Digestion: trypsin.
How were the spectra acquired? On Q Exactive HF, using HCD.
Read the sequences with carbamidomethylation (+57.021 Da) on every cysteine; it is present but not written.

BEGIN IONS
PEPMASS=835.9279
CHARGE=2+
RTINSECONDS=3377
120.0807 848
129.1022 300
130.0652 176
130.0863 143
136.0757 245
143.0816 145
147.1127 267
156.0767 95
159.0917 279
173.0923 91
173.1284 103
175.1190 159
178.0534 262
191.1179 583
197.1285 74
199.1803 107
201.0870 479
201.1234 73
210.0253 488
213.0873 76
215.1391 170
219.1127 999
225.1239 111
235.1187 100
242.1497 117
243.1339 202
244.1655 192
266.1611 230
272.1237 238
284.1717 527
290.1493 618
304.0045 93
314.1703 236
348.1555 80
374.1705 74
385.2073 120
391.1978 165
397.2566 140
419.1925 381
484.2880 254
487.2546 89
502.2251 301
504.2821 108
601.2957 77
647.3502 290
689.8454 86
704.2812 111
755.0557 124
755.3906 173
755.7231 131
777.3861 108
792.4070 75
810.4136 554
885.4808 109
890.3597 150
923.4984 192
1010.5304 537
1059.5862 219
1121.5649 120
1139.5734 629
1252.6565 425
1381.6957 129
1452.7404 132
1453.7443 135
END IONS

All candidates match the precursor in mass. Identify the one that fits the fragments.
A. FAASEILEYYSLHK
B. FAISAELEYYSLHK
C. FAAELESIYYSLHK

C
b and y ions matched in the spectrum: 10 for A, 8 for B and 15 for C.

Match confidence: secure, 99%
Fragment assignments: 147.1127 (y1) | 284.1717 (y2) | 397.2566 (y3) | 484.2880 (y4) | 647.3502 (y5) | 810.4136 (y6) | 923.4984 (y7) | 1010.5304 (y8) | 1139.5734 (y9) | 1252.6565 (y10) | 1381.6957 (y11) | 1452.7404 (y12) | 219.1127 (b2) | 290.1493 (b3) | 419.1925 (b4) | 129.1022 (y1-H2O) | 130.0863 (y1-NH3) | 266.1611 (y2-H2O) | 792.4070 (y6-H2O) | 1121.5649 (y9-H2O) | 191.1179 (a2) | 391.1978 (a4) | 143.0816 (AA internal) | 173.0923 (AE-CO internal) | 173.1284 (SI-CO internal) | 201.0870 (AE internal) | 201.1234 (SI internal) | 215.1391 (EL-CO internal) | 225.1239 (EL-H2O internal) | 243.1339 (EL internal) | 272.1237 (AAE internal) | 314.1703 (AEL internal) | 385.2073 (AAEL internal) | 120.0807 (immonium F) | 136.0757 (immonium Y) | 1453.7443 (y12 13C)